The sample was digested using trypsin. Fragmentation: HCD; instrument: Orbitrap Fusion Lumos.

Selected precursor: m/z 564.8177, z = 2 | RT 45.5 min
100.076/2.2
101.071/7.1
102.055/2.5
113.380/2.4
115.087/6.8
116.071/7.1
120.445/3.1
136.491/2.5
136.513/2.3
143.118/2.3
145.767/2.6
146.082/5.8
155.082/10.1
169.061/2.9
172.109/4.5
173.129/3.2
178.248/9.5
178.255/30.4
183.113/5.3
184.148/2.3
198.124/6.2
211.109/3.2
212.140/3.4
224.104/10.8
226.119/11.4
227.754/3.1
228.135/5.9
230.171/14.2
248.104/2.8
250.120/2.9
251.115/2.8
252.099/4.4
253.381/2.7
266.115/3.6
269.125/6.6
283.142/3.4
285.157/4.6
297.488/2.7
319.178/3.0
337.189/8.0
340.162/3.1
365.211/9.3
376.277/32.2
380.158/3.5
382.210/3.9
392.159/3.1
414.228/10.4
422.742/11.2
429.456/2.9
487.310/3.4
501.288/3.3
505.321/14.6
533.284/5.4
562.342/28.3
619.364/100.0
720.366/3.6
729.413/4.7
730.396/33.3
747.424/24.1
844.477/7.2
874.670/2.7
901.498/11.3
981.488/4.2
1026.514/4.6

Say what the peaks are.
y1 at 376.277 | y2 at 505.321 | y3 at 562.342 | y4 at 619.364 | y5 at 747.424 | y6 at 844.477 | y6++ at 422.742 | y7 at 901.498 | b2 at 228.135 | b3 at 285.157 | b4 at 382.210 | y2-H2O at 487.310 | y5-H2O at 729.413 | y5-NH3 at 730.396 | y5-H2O++ at 365.211 | y6-NH3++ at 414.228 | b2-NH3 at 211.109 | GP internal at 155.082 | PQ-CO internal at 198.124 | PQ internal at 226.119 | NGP internal at 269.125 | GPQ internal at 283.142 | GPQG internal at 340.162 | imm. Q at 101.071 | imm. E at 102.055 | whole tag at 230.171

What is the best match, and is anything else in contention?
LNGPQGGEK[+229.1629]
Est. probability: 99%

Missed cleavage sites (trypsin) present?
No, none.